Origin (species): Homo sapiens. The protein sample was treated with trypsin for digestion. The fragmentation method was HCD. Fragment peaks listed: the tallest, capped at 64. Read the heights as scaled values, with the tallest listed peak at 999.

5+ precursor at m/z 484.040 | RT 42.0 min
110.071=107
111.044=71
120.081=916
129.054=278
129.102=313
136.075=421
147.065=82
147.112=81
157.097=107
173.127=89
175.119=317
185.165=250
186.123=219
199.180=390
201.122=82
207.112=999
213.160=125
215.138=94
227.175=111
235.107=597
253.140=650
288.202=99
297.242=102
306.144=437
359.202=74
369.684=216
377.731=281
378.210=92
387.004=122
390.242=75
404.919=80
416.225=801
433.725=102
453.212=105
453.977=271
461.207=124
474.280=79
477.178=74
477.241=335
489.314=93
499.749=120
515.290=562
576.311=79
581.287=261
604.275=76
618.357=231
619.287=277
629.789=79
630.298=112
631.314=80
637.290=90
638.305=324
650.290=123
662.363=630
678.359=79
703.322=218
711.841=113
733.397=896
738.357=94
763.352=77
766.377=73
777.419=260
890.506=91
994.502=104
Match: IIEIHQEMFNYNEHEVSKR - firm, 99%
Chemical formula: C106H162N30O33S | Calculated mass: 2415.1641 Da | Explained intensity: 28% | Protein: Pre-mRNA-processing factor 39 (PRPF39, Q86UA1) | Protein positions: 313-331 | Organism: Homo sapiens
Peak annotations:
  120.081 imm(F)
  136.075 imm(Y)
  199.180 a(2)
  638.305 y(10)++
  175.119 y(1)
  581.287 y(9)++
  618.357 y(5)
  703.322 y(11)-NH3++
  499.749 y(8)++
  711.841 y(11)++
  227.175 b(2)
  110.071 imm(H)
  994.502 b(8)
  433.725 y(7)-H2O++
  489.314 y(4)
  378.210 y(6)++
  629.789 y(10)-NH3++
  604.275 y(14)+++
  390.242 y(3)
  359.202 b(6)-NH3++